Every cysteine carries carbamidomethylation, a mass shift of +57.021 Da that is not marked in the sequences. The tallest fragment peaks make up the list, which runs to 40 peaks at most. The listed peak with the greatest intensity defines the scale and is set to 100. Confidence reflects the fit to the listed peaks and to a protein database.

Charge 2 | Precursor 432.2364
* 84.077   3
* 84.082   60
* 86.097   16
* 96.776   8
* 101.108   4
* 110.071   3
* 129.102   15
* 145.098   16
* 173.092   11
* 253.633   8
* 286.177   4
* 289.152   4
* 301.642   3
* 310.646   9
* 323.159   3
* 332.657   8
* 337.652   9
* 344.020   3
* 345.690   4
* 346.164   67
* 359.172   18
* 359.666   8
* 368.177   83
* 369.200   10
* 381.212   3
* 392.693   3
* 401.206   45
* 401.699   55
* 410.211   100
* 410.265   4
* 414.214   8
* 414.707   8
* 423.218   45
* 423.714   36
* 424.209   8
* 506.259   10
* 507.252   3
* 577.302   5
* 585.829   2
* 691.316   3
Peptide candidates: {"TAIAHHGR selected as M+1": "65%"}
Precursor neutral mass: 862.458 Da (M+1 peak)
Matched peaks:
p-NH3^2: 423.218
L/I immonium: 86.097
a2: 145.098
b2: 173.092
y3: 369.200
y4: 506.259
y4^2: 253.633
y5: 577.302
y5^2: 289.152
b3: 286.177
y6^2: 345.690
y7^2: 381.212
H immonium: 110.071

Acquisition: Organisms in this study: Escherichia coli and Bacillus subtilis subsp. subtilis 6051-HGW. The sample: strain: K12; material: cells; medium: M9 minimal medium with glucose; treatment: glucose-2-13C labeling; dose: 0% 13C2 glucose (natural abundance). Enzymatic digestion was performed using trypsin. The instrument was Q Exactive Plus, and the fragmentation method was HCD.